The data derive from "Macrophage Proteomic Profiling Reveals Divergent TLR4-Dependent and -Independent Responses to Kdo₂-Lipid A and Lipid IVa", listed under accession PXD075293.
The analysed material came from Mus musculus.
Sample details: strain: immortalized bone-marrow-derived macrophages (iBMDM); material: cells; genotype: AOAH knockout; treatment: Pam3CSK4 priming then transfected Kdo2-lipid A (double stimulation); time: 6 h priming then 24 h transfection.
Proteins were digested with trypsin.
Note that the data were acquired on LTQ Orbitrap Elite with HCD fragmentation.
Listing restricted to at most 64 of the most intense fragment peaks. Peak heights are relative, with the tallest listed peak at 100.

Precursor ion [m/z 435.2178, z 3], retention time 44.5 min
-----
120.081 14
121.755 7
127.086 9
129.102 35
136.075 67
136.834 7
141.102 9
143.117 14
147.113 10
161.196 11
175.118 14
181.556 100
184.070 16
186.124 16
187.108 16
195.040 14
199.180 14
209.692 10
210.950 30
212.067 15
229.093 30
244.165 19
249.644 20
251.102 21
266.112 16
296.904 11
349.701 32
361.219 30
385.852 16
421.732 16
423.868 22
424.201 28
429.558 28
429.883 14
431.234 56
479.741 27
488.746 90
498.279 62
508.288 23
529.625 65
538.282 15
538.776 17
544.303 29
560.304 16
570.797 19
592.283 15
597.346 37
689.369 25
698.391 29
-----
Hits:
1. NNVDYTVHSVR | 99%
Modifications: none
Formula: C55H86N18O19
Cleavages seen: 8 of 10
From protein: Tripeptidyl-peptidase 2 (Tpp2, Q64514)
Taxon: Mus musculus
Observed mass: 1302.632 Da
Peptide ends: one end was not made by the enzyme
Order taken from the database: S9-V10
Fragment assignments:
| m/z | ion |
|---|---|
| 136.075 | immonium Y |
| 175.118 | y1 |
| 187.108 | internal-SV |
| 212.067 | b2-17 |
| 229.093 | b2 |
| 249.644 | y4^2 |
| 349.701 | y6^2 |
| 361.219 | y3 |
| 431.234 | y7^2 |
| 479.741 | y8-18^2 |
| 488.746 | y8^2 |
| 498.279 | y4 |
| 538.282 | y9^2 |
| 597.346 | y5 |
| 698.391 | y6 |